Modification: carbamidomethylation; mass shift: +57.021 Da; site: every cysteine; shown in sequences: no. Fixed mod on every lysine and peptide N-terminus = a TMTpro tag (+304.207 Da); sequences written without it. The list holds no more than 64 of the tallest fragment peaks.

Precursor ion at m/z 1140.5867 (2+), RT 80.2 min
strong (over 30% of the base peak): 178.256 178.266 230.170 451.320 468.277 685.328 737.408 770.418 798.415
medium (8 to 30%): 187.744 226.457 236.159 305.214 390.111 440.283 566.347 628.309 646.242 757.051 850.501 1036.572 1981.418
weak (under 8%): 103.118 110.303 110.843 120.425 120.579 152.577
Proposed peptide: YCGLPGEYWLGNDK (99%)
PTMs: only the fixed ones
Chemical formula: C92[13C]14H156N20[15N]4O29S
Monoisotopic mass: 2279.1542 Da
Precursor error: +2.0 ppm
Explained intensity: 56%
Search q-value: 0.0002
Stretches of unproven order: P5-Y8, G11-N12
Ions assigned: b4 = 798.42, b3 = 685.33, y1 = 451.32, a4 = 770.42, y4 = 737.41, b1 = 468.28, whole tag = 305.21, y5 = 850.50, b2 = 628.31, y2 = 566.35, a1 = 440.28, y6 = 1036.57

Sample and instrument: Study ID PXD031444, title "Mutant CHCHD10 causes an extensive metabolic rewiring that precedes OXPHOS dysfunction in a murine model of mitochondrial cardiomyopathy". Sampled organism(s): Mus musculus. Sample conditions: material: heart. Digested with trypsin. Instrument: Orbitrap Fusion Lumos; fragmentation: HCD.